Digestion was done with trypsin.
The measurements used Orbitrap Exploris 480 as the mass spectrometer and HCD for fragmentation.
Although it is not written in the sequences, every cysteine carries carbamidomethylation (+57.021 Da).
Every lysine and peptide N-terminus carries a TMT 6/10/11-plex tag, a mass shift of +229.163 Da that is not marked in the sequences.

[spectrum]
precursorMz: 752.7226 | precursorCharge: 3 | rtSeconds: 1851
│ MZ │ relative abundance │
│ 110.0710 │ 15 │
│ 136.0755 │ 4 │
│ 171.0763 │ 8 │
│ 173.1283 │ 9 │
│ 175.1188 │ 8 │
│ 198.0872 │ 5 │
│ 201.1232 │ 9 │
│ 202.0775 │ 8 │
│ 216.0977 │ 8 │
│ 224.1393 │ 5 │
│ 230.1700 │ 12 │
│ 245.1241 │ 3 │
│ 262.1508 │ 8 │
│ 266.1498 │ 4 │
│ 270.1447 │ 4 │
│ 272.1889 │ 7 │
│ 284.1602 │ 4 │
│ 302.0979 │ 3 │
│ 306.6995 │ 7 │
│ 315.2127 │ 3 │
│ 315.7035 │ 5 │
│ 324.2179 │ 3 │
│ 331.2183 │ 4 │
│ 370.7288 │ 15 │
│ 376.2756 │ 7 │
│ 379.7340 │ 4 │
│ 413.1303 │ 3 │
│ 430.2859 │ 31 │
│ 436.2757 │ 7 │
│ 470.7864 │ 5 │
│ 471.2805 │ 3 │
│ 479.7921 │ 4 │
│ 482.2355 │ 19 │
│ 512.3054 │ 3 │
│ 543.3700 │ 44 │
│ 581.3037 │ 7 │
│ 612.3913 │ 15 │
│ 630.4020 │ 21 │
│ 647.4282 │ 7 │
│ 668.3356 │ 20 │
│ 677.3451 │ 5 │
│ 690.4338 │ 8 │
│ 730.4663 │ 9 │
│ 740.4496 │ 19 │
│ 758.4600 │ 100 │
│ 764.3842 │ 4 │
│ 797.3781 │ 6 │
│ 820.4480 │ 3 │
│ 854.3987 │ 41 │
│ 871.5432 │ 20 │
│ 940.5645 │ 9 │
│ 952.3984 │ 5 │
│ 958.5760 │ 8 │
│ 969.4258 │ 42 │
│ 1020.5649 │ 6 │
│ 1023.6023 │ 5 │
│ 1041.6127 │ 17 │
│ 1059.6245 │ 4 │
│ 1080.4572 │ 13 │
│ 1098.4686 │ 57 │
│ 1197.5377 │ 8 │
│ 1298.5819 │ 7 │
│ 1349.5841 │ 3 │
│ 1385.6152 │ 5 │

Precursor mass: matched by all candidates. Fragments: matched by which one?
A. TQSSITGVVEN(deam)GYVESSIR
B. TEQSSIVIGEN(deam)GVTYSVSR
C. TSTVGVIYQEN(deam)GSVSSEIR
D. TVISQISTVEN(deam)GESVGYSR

D
Ion matches (b and y): 2 for A, 3 for B, 2 for C and 20 for D.

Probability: 0.99
Ion assignments:
175.1188: y1+
262.1508: y2+
482.2355: y4+
581.3037: y5+
668.3356: y6+
797.3781: y7+
854.3987: y8+
969.4258: y9+
1098.4686: y10+
1197.5377: y11+
1298.5819: y12+
1385.6152: y13+
331.2183: b1+
430.2859: b2+
543.3700: b3+
630.4020: b4+
758.4600: b5+
871.5432: b6+
958.5760: b7+
1059.6245: b8+
245.1241: y2-NH3+
952.3984: y9-NH3+
1080.4572: y10-H2O+
612.3913: b4-H2O+
740.4496: b5-H2O+
940.5645: b7-H2O+
1041.6127: b8-H2O+
730.4663: a5+
173.1283: internal-IS-CO
198.0872: internal-SQ-H2O
201.1232: internal-IS
216.0977: internal-SQ
302.0979: internal-EN(deam)G
136.0755: immonium Y
230.1700: tag ion